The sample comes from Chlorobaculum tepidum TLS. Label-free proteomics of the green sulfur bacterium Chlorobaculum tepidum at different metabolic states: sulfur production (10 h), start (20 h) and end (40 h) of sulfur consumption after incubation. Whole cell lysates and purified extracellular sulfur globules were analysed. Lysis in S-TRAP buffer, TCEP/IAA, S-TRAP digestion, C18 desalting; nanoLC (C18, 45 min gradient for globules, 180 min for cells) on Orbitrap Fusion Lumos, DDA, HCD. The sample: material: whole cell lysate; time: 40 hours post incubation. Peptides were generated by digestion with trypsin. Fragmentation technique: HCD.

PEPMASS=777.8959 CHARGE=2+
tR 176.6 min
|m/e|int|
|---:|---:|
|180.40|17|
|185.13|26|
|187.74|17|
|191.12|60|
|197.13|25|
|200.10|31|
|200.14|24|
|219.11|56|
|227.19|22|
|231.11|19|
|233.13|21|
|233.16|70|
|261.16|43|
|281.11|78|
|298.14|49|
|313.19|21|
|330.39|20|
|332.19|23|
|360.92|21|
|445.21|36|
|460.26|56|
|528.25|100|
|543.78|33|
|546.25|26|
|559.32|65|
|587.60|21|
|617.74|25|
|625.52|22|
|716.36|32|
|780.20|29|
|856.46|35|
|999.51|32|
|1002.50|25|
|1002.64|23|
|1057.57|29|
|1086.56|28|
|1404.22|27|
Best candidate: FLAQVPAEFTVAFD
Confidence: fairly confident
Mods: none
Formula: C75H107N15O21
Precursor mass error: +0.4 ppm
Explained intensity: 41%
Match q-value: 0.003
Source protein: Thiol:disulfide interchange protein DsbE, putative (CT1072, Q8KDH8)
Position in protein: 105-118
Species: Chlorobaculum tepidum
Measured neutral mass: 1553.777 Da
Peptide ends: one end was not made by the enzyme
Order taken from the database: F1-L2, P6-E8, F9-A12, F13-D14
What each peak is: 233.16 a2 | 261.16 b2 | 281.11 y2 | 298.14 int(PAE) | 313.19 int(LAQ) | 332.19 b3 | 445.21 int(PAEF) | 460.26 b4 | 546.25 int(PAEFT) | 559.32 b5 | 856.46 b8 | 1086.56 b10-H2O